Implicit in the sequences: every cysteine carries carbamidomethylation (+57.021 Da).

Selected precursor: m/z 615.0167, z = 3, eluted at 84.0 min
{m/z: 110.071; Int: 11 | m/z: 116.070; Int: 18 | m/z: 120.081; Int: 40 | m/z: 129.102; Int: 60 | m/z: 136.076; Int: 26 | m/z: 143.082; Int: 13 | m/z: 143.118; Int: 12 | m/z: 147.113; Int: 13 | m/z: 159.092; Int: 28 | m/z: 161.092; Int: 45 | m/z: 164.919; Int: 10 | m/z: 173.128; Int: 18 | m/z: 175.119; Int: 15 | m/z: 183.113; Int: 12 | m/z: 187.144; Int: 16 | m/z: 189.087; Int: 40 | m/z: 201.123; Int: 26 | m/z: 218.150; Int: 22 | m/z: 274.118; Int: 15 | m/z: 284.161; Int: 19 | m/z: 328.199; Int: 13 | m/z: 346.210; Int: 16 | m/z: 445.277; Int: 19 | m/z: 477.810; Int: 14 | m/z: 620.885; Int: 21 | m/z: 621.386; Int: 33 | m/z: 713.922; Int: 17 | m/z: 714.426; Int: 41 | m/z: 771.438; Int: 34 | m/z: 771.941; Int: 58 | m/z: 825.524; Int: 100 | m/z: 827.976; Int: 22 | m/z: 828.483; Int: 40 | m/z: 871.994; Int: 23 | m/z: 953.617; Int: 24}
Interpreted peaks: y1+ +K = 147.113 | y2+ +A = 218.150 | y3+ +Q = 346.210 | y4+ +V = 445.277 | y8+ = 825.524 | y9+ +K = 953.617 | y12++ +SSI = 620.885 | y13++ +W = 713.922 | y14++ +D = 771.438 | y15++ +L = 827.976 | b2+ +TS = 189.087 | y1-H2O+ = 129.102 | y2-NH3+ = 201.123 | y3-H2O+ = 328.199 | b3-H2O+ = 284.161 | a2+ = 161.092 | internal WS = 274.118 | imm. W = 159.092 | y14++ 13C = 771.941 | y15++ 13C = 828.483
Putative peptide: TSLDWSSIKPGLLVQAK
Assignment confidence: secure
Elemental formula: C84H139N21O25
Precursor mass error: +1.7 ppm
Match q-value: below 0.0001
Protein match: Pre-rRNA processing protein (TGME49_225125, S8GF05)
Protein's organism: Toxoplasma gondii
Precursor neutral mass: 1842.028 Da
Stretches of unproven order: T1-S2, S6-I8, P10-L13

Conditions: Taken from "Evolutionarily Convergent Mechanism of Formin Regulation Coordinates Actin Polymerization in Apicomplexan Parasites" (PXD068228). The sample analysed here came from Toxoplasma gondii ME49. Experimental condition: strain: ME49; extract: in-gel tryptic digest. Enzyme used for proteolysis: trypsin. Which instrument? Orbitrap Eclipse.